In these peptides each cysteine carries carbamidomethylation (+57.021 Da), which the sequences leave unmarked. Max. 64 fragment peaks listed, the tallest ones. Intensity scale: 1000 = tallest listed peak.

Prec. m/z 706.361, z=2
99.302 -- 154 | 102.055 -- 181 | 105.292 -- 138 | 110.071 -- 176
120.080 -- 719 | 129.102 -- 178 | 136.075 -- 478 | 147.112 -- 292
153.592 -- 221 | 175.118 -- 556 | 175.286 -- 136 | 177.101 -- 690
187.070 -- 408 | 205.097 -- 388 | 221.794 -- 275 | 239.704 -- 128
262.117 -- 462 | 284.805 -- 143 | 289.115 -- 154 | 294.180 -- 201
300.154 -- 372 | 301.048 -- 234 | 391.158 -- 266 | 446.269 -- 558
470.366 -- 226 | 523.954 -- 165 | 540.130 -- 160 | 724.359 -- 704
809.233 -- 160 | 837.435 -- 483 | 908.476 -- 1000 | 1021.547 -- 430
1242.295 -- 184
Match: GFGELAIYDTAVR
ID confidence: confident, 99%
PTMs: none | Monoisotopic mass: 1410.7143 Da | Share of listed intensity explained: 70% | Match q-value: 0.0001 | Organism: Nitrospira moscoviensis | Neutral mass: 1410.707 Da | Residues the ladder does not order: G1-F2, Y8-D9, T10-V12
Explained peaks: 102.055 is imm(E) | 120.080 is imm(F) | 136.075 is imm(Y) | 175.118 is y1 | 177.101 is a2 | 187.070 is GE internal | 205.097 is b2 | 262.117 is b3 | 300.154 is GEL internal | 391.158 is b4 | 446.269 is y4 | 724.359 is y6 | 837.435 is y7 | 908.476 is y8 | 1021.547 is y9

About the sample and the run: The sample was taken from Nitrospira moscoviensis. Experimental condition: run type: fraction series; strain: M-1; genome: NZ_CP011801.1; material: cells; medium: NOB mineral salts medium with nitrite; setting: membrane bioreactor, steady state; extract: soluble protein fraction, high pH reversed-phase fractionated; fraction: high pH fraction 4. Protease: trypsin. Analysis was carried out on Q Exactive.